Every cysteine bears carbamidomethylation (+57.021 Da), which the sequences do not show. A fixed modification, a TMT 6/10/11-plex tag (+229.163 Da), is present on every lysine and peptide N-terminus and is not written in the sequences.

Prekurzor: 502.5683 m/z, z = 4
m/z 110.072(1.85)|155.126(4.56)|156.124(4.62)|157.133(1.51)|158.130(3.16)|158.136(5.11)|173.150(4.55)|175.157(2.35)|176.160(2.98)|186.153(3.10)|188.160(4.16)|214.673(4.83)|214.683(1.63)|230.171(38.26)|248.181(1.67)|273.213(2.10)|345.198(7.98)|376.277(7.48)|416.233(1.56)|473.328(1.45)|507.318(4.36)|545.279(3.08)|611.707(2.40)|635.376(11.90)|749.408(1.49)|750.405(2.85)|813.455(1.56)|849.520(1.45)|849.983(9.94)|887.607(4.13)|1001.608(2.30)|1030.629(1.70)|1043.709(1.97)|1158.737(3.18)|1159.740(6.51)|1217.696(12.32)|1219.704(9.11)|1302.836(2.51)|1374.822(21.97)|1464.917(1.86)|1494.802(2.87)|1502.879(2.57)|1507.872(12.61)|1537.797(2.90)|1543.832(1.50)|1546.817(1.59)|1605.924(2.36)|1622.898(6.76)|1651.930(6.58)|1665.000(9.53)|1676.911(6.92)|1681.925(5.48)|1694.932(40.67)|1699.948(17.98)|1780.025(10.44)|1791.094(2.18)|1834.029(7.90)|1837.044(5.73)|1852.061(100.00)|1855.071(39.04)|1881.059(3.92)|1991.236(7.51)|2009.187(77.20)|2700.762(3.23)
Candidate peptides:
#1 KFDDRPKGK, high
Modifications: only the fixed ones; Calculated monoisotopic mass: 2006.2448 Da; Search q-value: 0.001; Protein: FMR1-interacting protein NUFIP2 (NUFIP2, Q7Z417); Taxon: Homo sapiens; Neutral mass: 2006.244 Da
Annotation: cleaved tag (230.171), y1 (376.277), b3 (849.520), y4 (887.607), y5 (1043.709), y6 (1158.737), b6 (1217.696)

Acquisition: The sample is from Homo sapiens. Conditions of this sample: strain: iPSC line with NKX2-1 GFP and SFTPC tdTomato reporters; material: iPSC-derived alveolar epithelial type 2 cells; genotype: doxycycline-inducible KRAS G12D in AAVS1; extract: whole proteome; tmt mix: doxycycline vs vehicle. The peptides result from digestion with trypsin. The instrument in this experiment was Q Exactive HF-X. Fragment m/z values are singly charged equivalents where a charge could be assigned, and as recorded otherwise.